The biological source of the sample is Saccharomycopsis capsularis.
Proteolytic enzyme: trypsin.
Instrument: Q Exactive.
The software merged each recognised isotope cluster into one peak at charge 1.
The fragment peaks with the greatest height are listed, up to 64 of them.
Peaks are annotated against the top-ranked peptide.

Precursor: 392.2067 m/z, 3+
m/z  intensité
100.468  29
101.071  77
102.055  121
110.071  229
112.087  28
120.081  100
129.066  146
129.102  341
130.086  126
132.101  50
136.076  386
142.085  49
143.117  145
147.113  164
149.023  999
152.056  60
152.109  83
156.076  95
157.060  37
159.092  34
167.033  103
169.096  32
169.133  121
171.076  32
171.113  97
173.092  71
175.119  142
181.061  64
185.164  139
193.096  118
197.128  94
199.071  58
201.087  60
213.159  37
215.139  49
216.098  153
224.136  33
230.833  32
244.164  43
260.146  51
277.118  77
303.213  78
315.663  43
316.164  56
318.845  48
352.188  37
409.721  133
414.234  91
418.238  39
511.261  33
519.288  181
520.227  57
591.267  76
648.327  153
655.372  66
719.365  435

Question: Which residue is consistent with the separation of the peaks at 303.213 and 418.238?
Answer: Here the gap is 115.025, a match for aspartate (D) with its residue mass of 115.027.

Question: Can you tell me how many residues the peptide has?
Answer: Its length is 10 residues.

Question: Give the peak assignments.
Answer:
m/z 102.055: imm(E)
m/z 112.087: imm(R-NH3)
m/z 129.102: y1-H2O
m/z 130.086: y1-NH3
m/z 147.113: y1
m/z 152.109: y2^2+
m/z 216.098: a2
m/z 260.146: y4^2+
m/z 303.213: y2
m/z 315.663: y5-H2O^2+
m/z 409.721: y7^2+
m/z 418.238: y3
m/z 519.288: y4
m/z 648.327: y5
m/z 719.365: y6

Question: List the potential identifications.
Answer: NEIVAETDRK
Match confidence: 99%

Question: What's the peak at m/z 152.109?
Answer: Assignment for m/z 152.109: y2^2+, i.e. the last 2 residues (RK), charge 2+.

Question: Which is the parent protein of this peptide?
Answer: Vacuolar protein sorting-associated protein 1 (DASC09_013730, A0AAV5QIS5, Saccharomycopsis crataegensis), residues 116 to 125.